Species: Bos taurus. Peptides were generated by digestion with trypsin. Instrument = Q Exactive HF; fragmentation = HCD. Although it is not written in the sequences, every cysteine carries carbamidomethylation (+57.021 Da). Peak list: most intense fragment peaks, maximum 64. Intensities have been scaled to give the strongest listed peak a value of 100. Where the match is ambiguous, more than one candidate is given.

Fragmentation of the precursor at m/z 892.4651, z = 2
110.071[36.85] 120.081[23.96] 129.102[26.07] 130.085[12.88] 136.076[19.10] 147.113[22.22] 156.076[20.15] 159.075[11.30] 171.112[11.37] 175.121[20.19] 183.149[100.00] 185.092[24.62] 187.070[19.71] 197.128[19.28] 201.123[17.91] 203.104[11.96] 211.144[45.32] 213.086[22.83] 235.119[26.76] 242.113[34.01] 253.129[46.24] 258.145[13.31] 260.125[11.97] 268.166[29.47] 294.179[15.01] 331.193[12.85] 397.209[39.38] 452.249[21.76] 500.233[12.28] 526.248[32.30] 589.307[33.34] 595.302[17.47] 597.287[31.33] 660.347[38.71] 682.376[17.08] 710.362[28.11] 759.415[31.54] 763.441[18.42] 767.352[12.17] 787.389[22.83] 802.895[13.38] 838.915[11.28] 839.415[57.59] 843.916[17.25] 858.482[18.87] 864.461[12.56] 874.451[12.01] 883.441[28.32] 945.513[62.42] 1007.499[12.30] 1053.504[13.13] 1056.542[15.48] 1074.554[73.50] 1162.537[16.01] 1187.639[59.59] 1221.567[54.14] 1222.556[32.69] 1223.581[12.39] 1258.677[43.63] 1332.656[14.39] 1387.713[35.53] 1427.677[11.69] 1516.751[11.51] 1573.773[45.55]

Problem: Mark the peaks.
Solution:
| m/z | ion |
|---|---|
| 147.113 | y1 +K |
| 294.179 | y2 +F |
| 452.249 | y4 +SA |
| 589.307 | y5 +H |
| 660.347 | y6 +A |
| 759.415 | y7 +V |
| 858.482 | y8 +V |
| 945.513 | y9 +S |
| 1074.554 | y10 +E |
| 1187.639 | y11 +L |
| 1258.677 | y12 +A |
| 1387.713 | y13 +E |
| 1516.751 | y14 +E |
| 1573.773 | y15 +G |
| 787.389 | y15^2 |
| 211.144 | b2 +PL |
| 268.166 | b3 +G |
| 397.209 | b4 +E |
| 526.248 | b5 +E |
| 597.287 | b6 +A |
| 710.362 | b7 +L |
| 839.415 | b8 +E |
| 1332.656 | b13 |
| 129.102 | y1-H2O |
| 130.085 | y1-NH3 |
| 1056.542 | y10-H2O |
| 1007.499 | b10-H2O |
| 183.149 | a2 |
| 682.376 | a7 |
| 159.075 | int SA |
| 171.112 | int LG |
| 187.070 | int GE |
| 110.071 | immonium H |
| 120.081 | immonium F |

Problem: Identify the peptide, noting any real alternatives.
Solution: PLGEEALESVVAHSAFK [99%]

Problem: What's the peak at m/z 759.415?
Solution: You are looking at y7 at m/z 759.415, which corresponds to the last 7 residues (VAHSAFK), charge 1+.